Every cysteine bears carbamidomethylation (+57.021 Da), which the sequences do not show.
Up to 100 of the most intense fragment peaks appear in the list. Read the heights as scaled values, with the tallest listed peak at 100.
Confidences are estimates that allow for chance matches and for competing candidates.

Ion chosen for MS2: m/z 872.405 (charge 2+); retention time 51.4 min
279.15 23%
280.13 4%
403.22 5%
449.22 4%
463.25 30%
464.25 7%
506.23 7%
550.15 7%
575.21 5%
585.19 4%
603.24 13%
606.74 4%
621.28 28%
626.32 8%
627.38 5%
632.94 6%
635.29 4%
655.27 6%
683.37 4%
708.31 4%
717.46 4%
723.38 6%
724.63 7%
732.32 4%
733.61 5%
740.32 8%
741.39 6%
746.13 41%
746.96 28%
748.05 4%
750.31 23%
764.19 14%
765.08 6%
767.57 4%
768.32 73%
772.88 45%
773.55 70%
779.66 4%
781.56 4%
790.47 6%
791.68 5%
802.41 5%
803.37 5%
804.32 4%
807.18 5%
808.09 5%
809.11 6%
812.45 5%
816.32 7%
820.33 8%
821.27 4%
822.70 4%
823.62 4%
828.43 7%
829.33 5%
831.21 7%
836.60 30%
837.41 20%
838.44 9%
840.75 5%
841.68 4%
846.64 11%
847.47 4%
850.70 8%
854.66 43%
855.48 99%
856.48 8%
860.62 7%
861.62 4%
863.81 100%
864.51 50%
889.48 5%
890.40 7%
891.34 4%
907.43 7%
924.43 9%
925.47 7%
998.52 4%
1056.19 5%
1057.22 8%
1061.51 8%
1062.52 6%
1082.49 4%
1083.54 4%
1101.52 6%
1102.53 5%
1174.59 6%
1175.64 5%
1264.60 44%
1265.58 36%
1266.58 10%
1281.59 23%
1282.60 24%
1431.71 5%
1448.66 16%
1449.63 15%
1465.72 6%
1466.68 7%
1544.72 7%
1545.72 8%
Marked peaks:
463.25 → y4
626.32 → y5 +Y
740.32 → y6 +N
924.43 → y8 +SP
1061.51 → y9 +H
1174.59 → y10 +I
772.88 → y14++
683.37 → b7
1281.59 → b12
1465.72 → b14 +PS
723.38 → y6-NH3
802.41 → b8-H2O
889.48 → b9-H2O
890.40 → b9-NH3
1101.52 → b11-NH3
1264.60 → b12-NH3
1448.66 → b14-NH3
1545.72 → b15-NH3
655.27 → a7
279.15 → y2 or b3-H2O
863.81 → p-H2O++
464.25 → y4 isotope
891.34 → b9-NH3 isotope
1062.52 → y9 isotope
1102.53 → b11-NH3 isotope
1175.64 → y10 isotope
1265.58 → b12-NH3 isotope
1449.63 → b14-NH3 isotope
Interpretation: QAPSGEIHSPNYPSPY
Confidence: 0.99
Other possibilities: none close
Modified residues: none; Chemical formula: C78H110N20O26; Calculated mass: 1742.7900 Da; Matched intensity: 34%; Backbone bonds with an ion: 8 of 15; Taxon: Homo sapiens; Order not fixed by the main ion series: Q1-A2, P3-E6, S9-P10, P13-S14, P15-Y16

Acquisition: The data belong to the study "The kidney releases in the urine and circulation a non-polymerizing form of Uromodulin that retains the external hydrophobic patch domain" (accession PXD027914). The biological material was derived from Homo sapiens. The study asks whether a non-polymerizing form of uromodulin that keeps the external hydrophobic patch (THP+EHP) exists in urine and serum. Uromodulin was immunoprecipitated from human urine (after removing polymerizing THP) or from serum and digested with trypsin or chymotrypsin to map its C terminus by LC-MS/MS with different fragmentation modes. Recorded for this sample: method: Orbitrap Fusion Lumos, chymotrypsin digest, CID. Digestion: chymotrypsin. Acquired with CID fragmentation. Fragment tolerance: 0.5 m/z.